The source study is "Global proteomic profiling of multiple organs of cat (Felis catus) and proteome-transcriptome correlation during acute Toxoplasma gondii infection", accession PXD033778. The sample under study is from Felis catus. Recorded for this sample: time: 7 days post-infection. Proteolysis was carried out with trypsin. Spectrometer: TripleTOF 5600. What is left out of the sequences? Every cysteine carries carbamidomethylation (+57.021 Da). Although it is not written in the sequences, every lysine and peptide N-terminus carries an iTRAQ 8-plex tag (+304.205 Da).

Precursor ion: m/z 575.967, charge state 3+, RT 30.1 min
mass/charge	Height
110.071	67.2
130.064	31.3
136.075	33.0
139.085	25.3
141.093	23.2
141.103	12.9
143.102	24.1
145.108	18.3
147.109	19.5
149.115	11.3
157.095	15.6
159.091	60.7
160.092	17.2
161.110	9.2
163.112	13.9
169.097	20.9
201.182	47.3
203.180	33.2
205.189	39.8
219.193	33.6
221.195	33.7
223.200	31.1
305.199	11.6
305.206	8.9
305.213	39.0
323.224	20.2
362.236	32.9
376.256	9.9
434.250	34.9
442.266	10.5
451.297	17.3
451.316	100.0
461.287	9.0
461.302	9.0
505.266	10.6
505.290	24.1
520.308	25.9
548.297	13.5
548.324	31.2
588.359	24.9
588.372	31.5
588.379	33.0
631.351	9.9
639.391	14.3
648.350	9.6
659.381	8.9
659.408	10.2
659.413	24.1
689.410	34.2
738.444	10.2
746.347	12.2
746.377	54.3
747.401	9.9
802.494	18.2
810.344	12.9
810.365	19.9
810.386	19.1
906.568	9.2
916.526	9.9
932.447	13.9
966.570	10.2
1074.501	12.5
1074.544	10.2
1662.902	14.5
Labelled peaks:
451.316: y1
588.379: y2
659.413: y3
916.526: y5
362.236: b1
548.324: b2
810.365: b4
631.351: b3-CH4SO
746.377: b4-CH4SO
110.071: imm H
159.091: imm W
305.213: intact tag
Leading candidate: GWM[Oxidation]DWAAHK
Estimated probability: 99%
Mods: oxidation on M3
Chemical formula: C65[13C]14H116N20[15N]2O19S
Intensity explained: 33%
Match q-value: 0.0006
Organism: Felis catus